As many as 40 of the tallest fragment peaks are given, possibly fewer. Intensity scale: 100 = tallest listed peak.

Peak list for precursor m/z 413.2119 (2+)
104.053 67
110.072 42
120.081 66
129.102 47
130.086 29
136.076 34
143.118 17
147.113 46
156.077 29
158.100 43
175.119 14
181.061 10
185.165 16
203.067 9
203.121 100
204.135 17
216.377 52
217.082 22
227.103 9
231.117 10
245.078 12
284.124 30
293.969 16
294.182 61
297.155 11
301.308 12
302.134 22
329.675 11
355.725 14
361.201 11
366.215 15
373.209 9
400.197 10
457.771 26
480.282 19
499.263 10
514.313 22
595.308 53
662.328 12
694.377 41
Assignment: MVDSVFK 99%
Elemental formula: C37H60N8O11S
Theoretical neutral mass: 824.4102 Da
Precursor error: -1.2 ppm
Backbone bonds with an ion: 5 of 6
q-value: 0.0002
Source protein: RAS guanyl-releasing protein 1 (Rasgrp1, Q9Z1S3)
Labelled peaks:
104.053 67 imm M
110.072 42 unassigned
120.081 66 imm F
129.102 47 y1-H2O+
130.086 29 y1-NH3+
136.076 34 unassigned
143.118 17 unassigned
147.113 46 y1+
156.077 29 unassigned
158.100 43 unassigned
175.119 14 unassigned
181.061 10 unassigned
185.165 16 unassigned
203.067 9 internal DS
203.121 100 a2+
204.135 17 unassigned
216.377 52 unassigned
217.082 22 unassigned
227.103 9 unassigned
231.117 10 b2+
245.078 12 unassigned
284.124 30 internal VDS-H2O
293.969 16 unassigned
294.182 61 y2+
297.155 11 unassigned
301.308 12 unassigned
302.134 22 internal VDS
329.675 11 unassigned
355.725 14 unassigned
361.201 11 unassigned
366.215 15 unassigned
373.209 9 unassigned
400.197 10 unassigned
457.771 26 unassigned
480.282 19 y4+
499.263 10 unassigned
514.313 22 unassigned
595.308 53 y5+
662.328 12 unassigned
694.377 41 y6+

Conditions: In terms of species, the sample is from Mus musculus. Conditions of this sample: strain: C57BL/10J; extract: SDS lysate, MED FASP LysC and trypsin digest. Protease: trypsin. Instrument = Q Exactive HF; fragmentation = HCD.